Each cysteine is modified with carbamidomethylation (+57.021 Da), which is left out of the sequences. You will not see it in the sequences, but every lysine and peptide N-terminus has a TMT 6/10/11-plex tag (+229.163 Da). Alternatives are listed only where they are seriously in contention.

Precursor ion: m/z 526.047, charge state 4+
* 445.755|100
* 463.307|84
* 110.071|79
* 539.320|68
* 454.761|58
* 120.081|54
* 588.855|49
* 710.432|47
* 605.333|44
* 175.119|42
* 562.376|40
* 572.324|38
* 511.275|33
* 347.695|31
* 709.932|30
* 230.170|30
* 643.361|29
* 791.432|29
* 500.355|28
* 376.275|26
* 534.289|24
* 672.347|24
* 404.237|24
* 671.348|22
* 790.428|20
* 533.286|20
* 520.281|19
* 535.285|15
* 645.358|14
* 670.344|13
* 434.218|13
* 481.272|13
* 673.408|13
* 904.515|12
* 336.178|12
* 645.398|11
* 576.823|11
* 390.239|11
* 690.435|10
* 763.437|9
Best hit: GGHVNLTMLGAMQVSK
Posterior probability: 99%
Molecular formula: C85[13C]8H159N23[15N]2O25S2 | Calculated mass: 2100.1589 Da | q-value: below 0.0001 | Protein match: Succinyl-CoA:3-ketoacid coenzyme A transferase 1, mitochondrial (Oxct1, Q9D0K2) | Protein positions: 391-406 | Order taken from the database: G1-H3, V4-N5, A11-M12
Peak annotations:
* 445.755|100 [b7-H2O^2]
* 463.307|84 [y2]
* 110.071|79 [imm. H]
* 539.320|68 [n/a]
* 454.761|58 [b7^2]
* 120.081|54 [n/a]
* 588.855|49 [n/a]
* 710.432|47 [n/a]
* 605.333|44 [b10^2]
* 175.119|42 [n/a]
* 562.376|40 [y3]
* 572.324|38 [n/a]
* 511.275|33 [b8-H2O^2]
* 347.695|31 [b5^2]
* 709.932|30 [n/a]
* 230.170|30 [tag ion]
* 643.361|29 [n/a]
* 791.432|29 [n/a]
* 500.355|28 [n/a]
* 376.275|26 [y1]
* 534.289|24 [n/a]
* 672.347|24 [n/a]
* 404.237|24 [b6^2]
* 671.348|22 [n/a]
* 790.428|20 [n/a]
* 533.286|20 [n/a]
* 520.281|19 [b8^2]
* 535.285|15 [n/a]
* 645.358|14 [n/a]
* 670.344|13 [n/a]
* 434.218|13 [n/a]
* 481.272|13 [b3]
* 673.408|13 [y4-NH3]
* 904.515|12 [n/a]
* 336.178|12 [n/a]
* 645.398|11 [n/a]
* 576.823|11 [b9^2]
* 390.239|11 [n/a]
* 690.435|10 [y4]
* 763.437|9 [n/a]
Apparently also in the isolation window: INDAFLHVMQR (3+, m/z 524.96): y1 at 175.119; y3 at 434.218; y4 at 533.286; b3 at 572.324; b4 at 643.361; y5 at 670.344; b5 at 790.428

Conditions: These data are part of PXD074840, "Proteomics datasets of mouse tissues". The origin of the sample is Mus musculus. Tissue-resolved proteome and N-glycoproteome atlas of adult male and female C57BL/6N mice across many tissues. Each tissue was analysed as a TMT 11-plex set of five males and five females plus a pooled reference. Sample details: strain: C57BL/6N; sex: male and female mixed in TMT set. The digesting enzyme was trypsin. The mass spectrometer used was Orbitrap Exploris 240, with HCD as the fragmentation method.